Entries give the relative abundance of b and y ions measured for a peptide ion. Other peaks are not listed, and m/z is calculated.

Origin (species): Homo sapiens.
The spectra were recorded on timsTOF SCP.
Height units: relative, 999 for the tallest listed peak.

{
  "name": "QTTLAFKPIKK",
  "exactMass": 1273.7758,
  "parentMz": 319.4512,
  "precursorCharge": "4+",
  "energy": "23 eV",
  "peaks": [[243.18,999,"y4++"],[275.21,642,"y2"],[331.16,357,"b3"],[388.29,549,"y3"],[485.34,450,"y4"],[613.44,521,"y5"],[760.51,728,"y6"]]
}

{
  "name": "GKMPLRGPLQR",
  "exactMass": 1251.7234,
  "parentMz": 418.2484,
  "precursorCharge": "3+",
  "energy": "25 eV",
  "peaks": [[303.18,233,"y2"],[317.16,193,"b3"],[363.72,95,"y6++"],[414.22,214,"b4"],[419.24,79,"b8++"],[468.79,740,"y8++"],[534.31,999,"y9++"],[570.34,259,"y5"],[950.56,303,"b9"]]
}

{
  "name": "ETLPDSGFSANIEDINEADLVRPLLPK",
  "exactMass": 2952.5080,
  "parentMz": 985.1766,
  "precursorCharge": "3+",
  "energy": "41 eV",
  "peaks": [[344.18,747,"b3"],[441.23,566,"b4"],[556.26,551,"b5"],[567.39,999,"y5"],[796.95,684,"y14++"],[822.56,614,"y7"],[847.38,606,"b8"],[861.48,889,"y15++"],[975.04,496,"y17++"],[1010.56,299,"y18++"],[1054.07,802,"y19++"],[1156.12,551,"y21++"],[1199.63,787,"y22++"],[1305.67,669,"y24++"]]
}

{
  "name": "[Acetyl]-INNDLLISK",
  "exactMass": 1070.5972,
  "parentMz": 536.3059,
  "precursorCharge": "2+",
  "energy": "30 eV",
  "peaks": [[347.23,816,"y3"],[384.19,741,"b3"],[460.31,966,"y4"],[499.21,682,"b4"],[573.40,849,"y5"],[612.30,83,"b5"],[725.38,999,"b6"]]
}

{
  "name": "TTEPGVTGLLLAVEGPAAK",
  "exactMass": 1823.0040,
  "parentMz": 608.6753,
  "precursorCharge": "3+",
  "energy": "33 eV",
  "peaks": [[386.24,999,"y4"],[443.26,683,"y5"],[572.30,743,"y6"],[671.37,478,"y7"],[742.41,606,"y8"],[855.49,648,"y9"]]
}

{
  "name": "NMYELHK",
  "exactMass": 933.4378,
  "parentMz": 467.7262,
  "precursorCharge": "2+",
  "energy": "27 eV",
  "peaks": [[246.09,834,"b2"],[284.17,999,"y2"],[397.26,599,"y3"],[526.30,523,"y4"],[538.20,358,"b4"],[689.36,779,"y5"],[820.40,951,"y6"]]
}

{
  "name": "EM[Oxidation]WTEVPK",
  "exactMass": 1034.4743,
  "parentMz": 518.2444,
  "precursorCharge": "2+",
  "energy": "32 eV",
  "peaks": [[244.17,687,"y2"],[277.09,510,"b2"],[343.23,479,"y3"],[463.16,463,"b3"],[472.28,536,"y4"],[564.21,375,"b4"],[573.32,999,"y5"],[693.25,427,"b5"],[759.40,734,"y6"],[906.44,140,"y7"]]
}

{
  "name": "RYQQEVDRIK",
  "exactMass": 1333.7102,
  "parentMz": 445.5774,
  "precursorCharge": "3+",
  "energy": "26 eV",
  "peaks": [[266.17,203,"y4++"],[315.70,253,"y5++"],[320.17,372,"b2"],[353.17,203,"b5++"],[380.22,287,"y6++"],[416.30,260,"y3"],[448.23,558,"b3"],[531.32,879,"y4"],[538.27,194,"b8++"],[576.29,676,"b4"],[594.81,169,"b9++"],[630.39,999,"y5"],[705.33,302,"b5"],[759.44,186,"y6"],[804.40,209,"b6"],[887.49,148,"y7"],[919.43,167,"b7"]]
}

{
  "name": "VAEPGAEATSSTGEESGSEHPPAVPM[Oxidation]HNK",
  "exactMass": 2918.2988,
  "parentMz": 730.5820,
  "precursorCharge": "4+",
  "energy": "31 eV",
  "peaks": [[300.16,964,"b3"],[642.30,434,"y5"],[654.31,469,"b7"],[680.33,990,"y12++"],[708.84,278,"y13++"],[725.35,78,"b8"],[752.35,851,"y14++"],[816.88,808,"y15++"],[826.39,660,"b9"],[881.40,842,"y16++"],[909.46,209,"y8"],[909.91,547,"y17++"],[913.43,999,"b10"],[1000.46,460,"b11"],[1003.95,669,"y19++"],[1006.51,747,"y9"],[1047.46,625,"y20++"],[1158.53,182,"b13"],[1233.55,408,"y24++"],[1287.57,730,"b14"]]
}

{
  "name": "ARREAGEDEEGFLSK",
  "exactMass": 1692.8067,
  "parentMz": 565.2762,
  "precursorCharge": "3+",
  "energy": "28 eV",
  "peaks": [[234.14,669,"y2"],[321.18,689,"b6++"],[384.25,460,"b3"],[385.70,485,"b7++"],[443.21,939,"b8++"],[507.73,485,"b9++"],[551.32,425,"y5"],[572.25,714,"b10++"],[591.27,500,"y11++"],[600.77,999,"b11++"],[674.30,440,"b12++"],[680.36,305,"y6"],[730.84,425,"b13++"],[774.36,500,"b14++"],[809.40,370,"y7"],[885.42,200,"b8"],[1110.49,245,"y10"]]
}

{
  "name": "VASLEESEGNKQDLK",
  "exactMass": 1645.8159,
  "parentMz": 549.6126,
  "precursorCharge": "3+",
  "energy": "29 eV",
  "peaks": [[258.14,328,"b3"],[260.20,402,"y2"],[371.23,261,"b4"],[373.21,213,"y6++"],[375.22,446,"y3"],[401.72,257,"y7++"],[500.27,224,"b5"],[503.28,465,"y4"],[509.76,363,"y9++"],[574.28,252,"y10++"],[631.38,220,"y5"],[638.80,421,"y11++"],[694.32,120,"b13++"],[695.35,324,"y12++"],[738.86,999,"y13++"],[745.42,136,"y6"],[774.38,550,"y14++"],[802.44,109,"y7"],[931.48,132,"y8"],[1018.52,136,"y9"],[1147.56,139,"y10"],[1276.60,104,"y11"]]
}

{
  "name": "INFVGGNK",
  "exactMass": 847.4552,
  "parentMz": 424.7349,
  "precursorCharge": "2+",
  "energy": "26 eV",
  "peaks": [[228.13,307,"b2"],[261.16,402,"y2"],[318.18,547,"y3"],[375.20,999,"y4"],[375.20,727,"b3"],[474.27,501,"y5"],[474.27,600,"b4"],[588.31,388,"b6"],[621.34,748,"y6"],[735.38,876,"y7"]]
}